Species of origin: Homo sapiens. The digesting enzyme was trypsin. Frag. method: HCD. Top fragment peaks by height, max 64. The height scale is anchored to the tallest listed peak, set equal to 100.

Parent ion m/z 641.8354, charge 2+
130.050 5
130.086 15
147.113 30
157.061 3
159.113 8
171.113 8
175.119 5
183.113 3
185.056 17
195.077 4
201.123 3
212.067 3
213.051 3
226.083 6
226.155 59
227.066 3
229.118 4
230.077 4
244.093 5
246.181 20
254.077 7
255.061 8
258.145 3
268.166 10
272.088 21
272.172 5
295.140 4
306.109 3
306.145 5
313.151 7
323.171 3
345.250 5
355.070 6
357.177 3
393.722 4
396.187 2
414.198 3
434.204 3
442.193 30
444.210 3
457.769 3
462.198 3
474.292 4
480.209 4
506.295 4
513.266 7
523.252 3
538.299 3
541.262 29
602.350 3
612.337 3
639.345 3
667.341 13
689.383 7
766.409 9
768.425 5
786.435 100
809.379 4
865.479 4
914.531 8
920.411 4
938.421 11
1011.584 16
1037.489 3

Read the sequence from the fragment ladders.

The precursor has m/z 641.8354 and charge 2+, which gives a neutral mass of 1281.656 Da.

y series, read from the C-terminus, starting from water plus a proton (19.018):
y1 147.113: +128.095 = K
y2 246.181: +99.068 = V
y3 345.250: +99.069 = V
y4 474.292: +129.042 = E
y5 602.350: +128.058 = Q
y6 689.383: +87.033 = S
y7 786.435: +97.052 = P
y8 914.531: +128.096 = K
y9 1011.584: +97.053 = P
Final y -> MH+: 271.08 = a gap that this step does not resolve

Starting from a proton (1.007), the b series reads from the N-terminus:
b ion 272.088: +271.081 = a gap that this step does not resolve
b ion 809.379: +537.291 = a gap that this step does not resolve
b ion 938.421: +129.042 = E
b ion 1037.489: +99.068 = V
Last b -> MH+ - H2O (whole peptide): 227.16 = a gap consistent with K + V

The steps fix <271.081>PKPSQEVVK, where a mass stands for residues that they leave open.

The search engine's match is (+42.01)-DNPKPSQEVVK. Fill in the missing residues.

Gap 271.081 -> (+42.01)-DN (271.080)
Its calculated mass is 1281.656 Da, and the precursor gives 1281.656.

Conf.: very high, 99%
Marked peaks:
a1	130.05
y1-NH3	130.09
y1	147.11
EV-CO internal	201.12
PK internal	226.16
EV internal	229.12
a2	244.09
y2	246.18
b2-H2O	254.08
b2-NH3	255.06
b2	272.09
PSQ-H2O internal	295.14
PSQ internal	313.15
y3	345.25
QEV internal	357.18
y7^2	393.72
b7-H2O^2	396.19
PSQE internal	442.19
SQEV internal	444.21
y8^2	457.77
y4	474.29
b4-NH3	480.21
y9^2	506.30
PKPSQ internal	538.30
PSQEV internal	541.26
y5	602.35
PKPSQE internal	667.34
y6	689.38
y7-H2O	768.43
y7	786.44
b7	809.38
y8	914.53
b8-H2O	920.41
b8	938.42
y9	1011.58
b9	1037.49